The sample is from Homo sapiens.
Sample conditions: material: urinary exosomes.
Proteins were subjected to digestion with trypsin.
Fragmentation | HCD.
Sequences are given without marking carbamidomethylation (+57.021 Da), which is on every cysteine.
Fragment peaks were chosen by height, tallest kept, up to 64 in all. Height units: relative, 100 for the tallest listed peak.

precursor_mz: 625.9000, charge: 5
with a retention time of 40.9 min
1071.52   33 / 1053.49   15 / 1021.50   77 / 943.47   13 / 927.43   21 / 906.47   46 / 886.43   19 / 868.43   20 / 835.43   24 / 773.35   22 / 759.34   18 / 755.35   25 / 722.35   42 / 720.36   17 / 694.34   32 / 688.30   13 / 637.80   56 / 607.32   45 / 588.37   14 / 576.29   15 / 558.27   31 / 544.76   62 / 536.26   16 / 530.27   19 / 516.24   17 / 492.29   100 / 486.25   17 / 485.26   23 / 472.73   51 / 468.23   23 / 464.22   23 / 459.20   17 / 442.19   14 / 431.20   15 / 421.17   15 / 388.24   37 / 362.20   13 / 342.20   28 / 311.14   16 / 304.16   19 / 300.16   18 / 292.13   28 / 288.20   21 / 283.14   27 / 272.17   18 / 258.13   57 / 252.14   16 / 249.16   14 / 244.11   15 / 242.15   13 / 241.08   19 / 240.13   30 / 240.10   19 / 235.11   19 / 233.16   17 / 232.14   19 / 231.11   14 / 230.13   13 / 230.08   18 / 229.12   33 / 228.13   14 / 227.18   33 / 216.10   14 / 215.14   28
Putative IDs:
* FSSHVGGTLGQFYQ[Deamidated]EVLWGSPAASDDGRR, very likely
* FSSHVGGTLGQ[Deamidated]FYQEVLWGSPAASDDGRR, long shot
* FSSHVGGTLGQFYQEVLWGSPAASDDGRR picked at isotope +1, long shot
Modifications: deamidation on Q14 | Calculated monoisotopic mass: 3124.4639 Da | Precursor error: -0.1 ppm | Intensity explained: 44% | Bond coverage: 14 of 28 | Order not shown by the fragments: F1-S2, S3-H4, G6-T8, F12-V16, P21-D25, G27-R29
Matched peaks, assuming the first:
1071.52   33 "b11" / 1053.49   15 "none" / 1021.50   77 "none" / 943.47   13 "b10" / 927.43   21 "y9-NH3" / 906.47   46 "none" / 886.43   19 "b9" / 868.43   20 "b9-H2O" / 835.43   24 "none" / 773.35   22 "b8" / 759.34   18 "y7-NH3" / 755.35   25 "b8-H2O" / 722.35   42 "none" / 720.36   17 "none" / 694.34   32 "y13²⁺" / 688.30   13 "y6-NH3" / 637.80   56 "y12²⁺" / 607.32   45 "none" / 588.37   14 "none" / 576.29   15 "none" / 558.27   31 "b5" / 544.76   62 "y11²⁺" / 536.26   16 "b11²⁺" / 530.27   19 "a5" / 516.24   17 "y10²⁺" / 492.29   100 "none" / 486.25   17 "y4-NH3" / 485.26   23 "y4-H2O" / 472.73   51 "y9²⁺" / 468.23   23 "none" / 464.22   23 "y9-NH3²⁺" / 459.20   17 "b4" / 442.19   14 "int. PAASD" / 431.20   15 "a4" / 421.17   15 "none" / 388.24   37 "y3" / 362.20   13 "none" / 342.20   28 "int. EVL" / 311.14   16 "none" / 304.16   19 "none" / 300.16   18 "none" / 292.13   28 "none" / 288.20   21 "none" / 283.14   27 "none" / 272.17   18 "none" / 258.13   57 "none" / 252.14   16 "y4²⁺" / 249.16   14 "none" / 244.11   15 "none" / 242.15   13 "none" / 241.08   19 "none" / 240.13   30 "int. PAA" / 240.10   19 "none" / 235.11   19 "b2" / 233.16   17 "none" / 232.14   19 "none" / 231.11   14 "none" / 230.13   13 "none" / 230.08   18 "none" / 229.12   33 "none" / 228.13   14 "none" / 227.18   33 "none" / 216.10   14 "int. GGT" / 215.14   28 "none"